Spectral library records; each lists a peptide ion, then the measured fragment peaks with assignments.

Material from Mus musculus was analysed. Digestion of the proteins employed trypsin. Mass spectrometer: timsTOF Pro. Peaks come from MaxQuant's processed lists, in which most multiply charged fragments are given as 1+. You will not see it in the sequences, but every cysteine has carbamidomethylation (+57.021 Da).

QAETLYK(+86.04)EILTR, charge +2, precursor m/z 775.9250
213.08/1.5
243.12/1.2
276.17/2.9 [y(2)+]
329.15/1.3 [b(3)+]
351.20/1.5
358.12/1.4
389.26/3.2 [y(3)+]
396.16/1.4
412.19/1.2 [b(4)-H2O+]
413.16/1.7 [b(4)-NH3+]
430.20/1.6 [b(4)+]
463.21/1.3
495.79/1.4 [y(7)-H2O++]
502.33/4.0 [y(4)+]
508.24/2.8
515.28/2.5 [a(5)+]
526.25/7.6 [b(5)-NH3+]
543.27/2.5 [b(5)+]
544.74/1.8
545.26/1.2
561.33/2.3 [y(8)++]
571.80/1.4
595.29/2.0
597.30/1.6
603.97/1.6
611.85/3.7 [y(9)++]
621.33/1.6
631.38/14.5 [y(5)+]
647.29/1.6
655.38/1.6
661.91/1.5
674.66/1.5
689.30/1.7 [b(6)-NH3+]
692.83/1.3
720.83/1.4
746.39/1.3
757.90/1.5
758.91/2.8
767.85/1.4
778.35/3.0
800.94/1.4
829.51/1.2
845.51/12.3 [y(6)+]
848.52/1.3
855.41/1.4
861.47/2.1
865.98/1.7
872.43/1.5
882.33/1.2
920.46/1.2 [b(7)+]
921.47/1.5
975.24/1.2
990.55/1.2 [y(7)-H2O+]
1008.57/24.0 [y(7)+]
1012.54/1.6
1121.65/6.2 [y(8)+]
1163.61/2.2
1222.71/5.5 [y(9)+]
1268.62/2.3
1302.62/2.4
1352.76/1.9
1532.83/40.9
1550.84/100.0 [prec+]
1554.76/9.2
Posterior probability: 0.90

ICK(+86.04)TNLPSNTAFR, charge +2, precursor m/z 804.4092
415.19/1.7
422.16/1.3
432.20/2.5
470.18/1.2
488.26/1.3 [b(3)+]
489.26/1.4
493.26/2.3
503.22/1.8
520.17/1.3
534.25/1.6
548.32/1.3
552.26/1.4
568.33/1.3
571.27/1.7
594.30/1.7
612.76/1.6
636.24/1.6
652.79/1.3
658.32/2.3
659.84/1.3
670.33/1.4
674.87/3.0
703.34/4.0 [b(5)+]
707.29/1.9
708.29/5.2
716.83/2.1
722.86/1.6
729.39/1.5
778.35/2.6
792.40/14.9 [y(7)+]
795.89/4.6 [prec-NH3++]
796.42/3.2
800.41/4.0
801.41/10.3
806.36/16.9
806.41/5.8
816.42/11.9 [b(6)+]
899.47/1.3
900.48/1.6
905.49/2.4 [y(8)+]
1003.51/1.4
1020.53/3.7
1114.56/2.1 [b(9)+]
1118.60/3.1
1120.57/4.9 [y(10)+]
1188.65/1.3
1243.57/1.5
1246.56/2.2
1272.67/2.2
1334.72/1.2 [y(11)+]
1344.64/1.3
1366.64/7.4
1388.69/2.0
1459.68/1.8
1494.74/5.9 [y(12)+]
1502.72/3.3
1505.69/5.6
1521.75/1.7
1564.67/1.4
1571.85/1.4
1591.60/1.8
1592.77/1.9
1606.92/2.5
1607.80/100.0
Posterior probability: 0.90